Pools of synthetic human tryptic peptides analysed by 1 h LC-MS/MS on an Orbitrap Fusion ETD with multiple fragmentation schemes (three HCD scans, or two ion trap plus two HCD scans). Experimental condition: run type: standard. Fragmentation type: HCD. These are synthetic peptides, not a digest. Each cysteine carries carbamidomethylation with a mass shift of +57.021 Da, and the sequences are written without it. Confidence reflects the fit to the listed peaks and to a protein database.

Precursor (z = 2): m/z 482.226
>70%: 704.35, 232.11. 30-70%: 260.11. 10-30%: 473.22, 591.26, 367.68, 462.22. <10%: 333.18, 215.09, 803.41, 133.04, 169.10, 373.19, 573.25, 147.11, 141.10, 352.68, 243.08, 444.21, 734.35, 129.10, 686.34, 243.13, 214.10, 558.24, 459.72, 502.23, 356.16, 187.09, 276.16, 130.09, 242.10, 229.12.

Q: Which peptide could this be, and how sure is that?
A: CVLEEGEK (prob. 99%)

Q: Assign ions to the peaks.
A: y1-H2O at 129.10, y1-NH3 at 130.09, a1 at 133.04, y1 at 147.11, a2 at 232.11, b2-H2O at 242.10, internal LE at 243.13, b2 at 260.11, y2 at 276.16, y3 at 333.18, y6²⁺ at 352.68, b3 at 373.19, y4-H2O at 444.21, y4 at 462.22, prec-H2O²⁺ at 473.22, b4 at 502.23, y5-H2O at 573.25, y5 at 591.26, y6-H2O at 686.34, y6 at 704.35, y7 at 803.41

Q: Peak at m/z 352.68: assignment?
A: m/z 352.68 is assigned as y6²⁺, that is, the last 6 residues (LEEGEK), charge 2+.

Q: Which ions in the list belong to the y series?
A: y1, y2, y3, y4, y5, y6 and y7.

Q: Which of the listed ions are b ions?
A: b2, b3 and b4.